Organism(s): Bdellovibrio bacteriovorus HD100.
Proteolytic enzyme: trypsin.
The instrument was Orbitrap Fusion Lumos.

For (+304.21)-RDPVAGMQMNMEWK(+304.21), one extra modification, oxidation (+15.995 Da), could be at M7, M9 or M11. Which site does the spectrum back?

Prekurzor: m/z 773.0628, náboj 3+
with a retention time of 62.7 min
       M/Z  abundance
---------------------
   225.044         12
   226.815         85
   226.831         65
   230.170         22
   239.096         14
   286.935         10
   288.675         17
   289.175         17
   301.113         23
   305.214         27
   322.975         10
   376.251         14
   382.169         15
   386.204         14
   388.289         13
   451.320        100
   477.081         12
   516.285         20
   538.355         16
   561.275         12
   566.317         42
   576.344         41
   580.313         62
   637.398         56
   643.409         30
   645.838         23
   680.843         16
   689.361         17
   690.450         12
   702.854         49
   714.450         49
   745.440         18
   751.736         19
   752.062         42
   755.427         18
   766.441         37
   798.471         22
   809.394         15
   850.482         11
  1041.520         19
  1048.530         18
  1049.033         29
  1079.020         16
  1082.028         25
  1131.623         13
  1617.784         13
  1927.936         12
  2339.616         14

b9++ at 645.838 and b10++ at 702.854 can be matched with the modification on M11, but not with it on M9. For b8++ at 580.313, b9++ at 645.838 and b10++ at 702.854, M11 gives a match and placement on M7 gives none. Answer: M11 ((+304.21)-RDPVAGMQMNM(+15.99)EWK(+304.21)).

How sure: high, 98%
Peak labels: b2++ at 288.675, tag ion at 305.214, y1+ at 451.320, b7++ at 516.285, b2+ at 576.344, b8++ at 580.313, y2+ at 637.398, b9++ at 645.838, b10++ at 702.854, y3+ at 766.441